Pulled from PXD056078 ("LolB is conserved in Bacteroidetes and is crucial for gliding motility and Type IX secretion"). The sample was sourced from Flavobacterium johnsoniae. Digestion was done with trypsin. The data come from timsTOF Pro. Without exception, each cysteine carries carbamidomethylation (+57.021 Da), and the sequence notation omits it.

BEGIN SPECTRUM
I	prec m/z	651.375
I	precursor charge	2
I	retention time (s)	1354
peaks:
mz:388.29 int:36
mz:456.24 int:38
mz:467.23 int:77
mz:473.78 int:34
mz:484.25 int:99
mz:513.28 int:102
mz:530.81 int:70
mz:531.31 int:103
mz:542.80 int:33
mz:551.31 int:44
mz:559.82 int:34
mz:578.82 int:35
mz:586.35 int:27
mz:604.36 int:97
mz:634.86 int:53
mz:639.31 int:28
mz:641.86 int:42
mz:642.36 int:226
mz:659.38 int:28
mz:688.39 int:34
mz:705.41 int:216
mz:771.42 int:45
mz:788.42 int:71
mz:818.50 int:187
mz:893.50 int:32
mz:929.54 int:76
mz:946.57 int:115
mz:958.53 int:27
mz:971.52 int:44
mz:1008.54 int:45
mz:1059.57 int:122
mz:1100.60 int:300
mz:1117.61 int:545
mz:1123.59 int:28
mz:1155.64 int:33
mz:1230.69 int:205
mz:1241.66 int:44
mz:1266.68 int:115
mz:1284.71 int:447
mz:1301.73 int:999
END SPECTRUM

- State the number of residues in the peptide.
  12 residues long.

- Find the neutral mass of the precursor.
  The expression (m/z − 1.00728) × 2 evaluates to 1300.735 Da.

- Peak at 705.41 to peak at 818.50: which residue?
  Delta = 113.09; match: leucine or isoleucine (L/I) (residue mass 113.08).

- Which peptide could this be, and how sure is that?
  {"ALGNQLTTDKLK": 0.99}

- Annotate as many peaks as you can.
  1117.61 [y10], 1100.60 [y10-NH3], 642.36 [precursor-H2O^2+], 705.41 [y6], 1230.69 [y11], 818.50 [y7], 946.57 [y8], 484.25 [b5], 604.36 [y5], 467.23 [b5-NH3], 929.54 [y8-NH3], 530.81 [y9^2+], 388.29 [y3], 688.39 [y6-NH3], 473.78 [y8^2+], 1155.64 [b11], 586.35 [y5-H2O]

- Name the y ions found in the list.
  y3, y5, y6, y7, y8, y9, y10 and y11.

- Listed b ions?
  b5 and b11.

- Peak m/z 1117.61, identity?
  m/z 1117.61, ion y10, the last 10 residues (GNQLTTDKLK), charge 1+.